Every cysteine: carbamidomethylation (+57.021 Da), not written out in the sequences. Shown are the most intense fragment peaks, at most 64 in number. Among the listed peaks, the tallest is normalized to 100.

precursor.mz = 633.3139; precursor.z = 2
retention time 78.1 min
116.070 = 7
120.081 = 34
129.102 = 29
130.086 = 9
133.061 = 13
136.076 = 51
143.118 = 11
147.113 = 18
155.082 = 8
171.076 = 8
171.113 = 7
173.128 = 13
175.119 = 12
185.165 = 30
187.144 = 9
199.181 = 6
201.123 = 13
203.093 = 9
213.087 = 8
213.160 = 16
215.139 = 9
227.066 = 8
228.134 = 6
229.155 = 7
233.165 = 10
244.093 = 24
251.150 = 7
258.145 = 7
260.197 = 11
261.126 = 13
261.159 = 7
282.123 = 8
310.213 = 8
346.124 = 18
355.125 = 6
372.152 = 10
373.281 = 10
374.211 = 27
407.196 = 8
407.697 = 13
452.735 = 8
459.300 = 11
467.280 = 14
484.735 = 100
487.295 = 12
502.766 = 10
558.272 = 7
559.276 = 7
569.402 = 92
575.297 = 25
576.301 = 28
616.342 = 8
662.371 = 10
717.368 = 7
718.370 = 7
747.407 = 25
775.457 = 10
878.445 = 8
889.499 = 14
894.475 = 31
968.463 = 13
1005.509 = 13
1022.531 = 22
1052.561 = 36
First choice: DQQFLNLMEK [near certain, 99%]
Elemental formula: C55H88N14O18S; Mass error: +0.8 ppm; Cleavages seen: 5 of 9; Residues the ladder does not order: D1-Q2, L5-L7, M8-E9
Peak assignments: 147.113: y1; 407.196: y3; 747.407: y6; 374.211: y6²⁺; 894.475: y7; 1022.531: y8; 244.093: b2; 372.152: b3; 129.102: y1-H2O; 130.086: y1-NH3; 258.145: y2-H2O; 1005.509: y8-NH3; 502.766: y8-H2O²⁺; 227.066: b2-NH3; 355.125: b3-NH3; 120.081: imm. F

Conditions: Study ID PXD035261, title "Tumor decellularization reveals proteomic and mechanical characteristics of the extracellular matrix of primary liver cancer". The biological material was derived from Homo sapiens. Decellularized ECM scaffolds homogenized, reduced (DTT), alkylated (CAA), deglycosylated (PNGase F), trypsin digested in SDC, C18 stage-tip desalted; nanoLC-MS/MS on ReproSil C18, 90 min gradient, Orbitrap Fusion Lumos, positive mode, DDA with HCD. The proteins were cleaved with trypsin. Mass spectrometer Orbitrap Fusion Lumos, fragmentation HCD.